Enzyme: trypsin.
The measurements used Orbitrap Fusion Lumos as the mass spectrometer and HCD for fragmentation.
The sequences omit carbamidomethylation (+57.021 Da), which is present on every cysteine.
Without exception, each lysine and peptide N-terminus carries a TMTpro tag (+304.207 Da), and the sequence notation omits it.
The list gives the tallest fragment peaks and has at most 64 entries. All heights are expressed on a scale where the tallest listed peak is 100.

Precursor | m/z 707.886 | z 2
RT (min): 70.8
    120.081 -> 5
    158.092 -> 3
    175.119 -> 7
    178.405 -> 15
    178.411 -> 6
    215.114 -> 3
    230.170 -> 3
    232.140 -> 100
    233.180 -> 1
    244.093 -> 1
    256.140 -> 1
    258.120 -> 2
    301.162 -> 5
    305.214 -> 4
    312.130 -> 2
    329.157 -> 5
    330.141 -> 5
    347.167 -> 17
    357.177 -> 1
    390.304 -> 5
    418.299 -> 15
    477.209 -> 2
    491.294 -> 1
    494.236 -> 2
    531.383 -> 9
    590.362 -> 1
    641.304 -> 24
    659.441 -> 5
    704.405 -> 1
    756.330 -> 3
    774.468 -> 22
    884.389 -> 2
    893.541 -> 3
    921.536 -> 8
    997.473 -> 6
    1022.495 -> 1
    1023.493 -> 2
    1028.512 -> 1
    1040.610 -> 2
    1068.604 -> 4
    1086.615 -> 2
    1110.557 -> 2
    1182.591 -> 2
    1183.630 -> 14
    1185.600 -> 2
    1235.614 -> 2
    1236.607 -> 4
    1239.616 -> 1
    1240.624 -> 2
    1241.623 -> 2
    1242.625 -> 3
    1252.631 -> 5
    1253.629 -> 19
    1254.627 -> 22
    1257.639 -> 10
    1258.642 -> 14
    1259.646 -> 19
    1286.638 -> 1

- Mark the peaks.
  175.12 (y1); 232.14 (y2); 347.17 (y3); 494.24 (y4); 641.30 (y5); 756.33 (y6); 884.39 (y7); 997.47 (y8); 418.30 (b1); 531.38 (b2); 659.44 (b3); 774.47 (b4); 921.54 (b5); 1068.60 (b6); 1183.63 (b7); 158.09 (y1-17); 215.11 (y2-17); 329.16 (y3-18); 330.14 (y3-17); 477.21 (y4-17); 390.30 (a1); 893.54 (a5); 1040.61 (a6); 244.09 (internal QD); 357.18 (internal LQD); 120.08 (imm F); 305.21 (whole tag)

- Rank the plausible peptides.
    LLQDFFN(deam)GR: 99%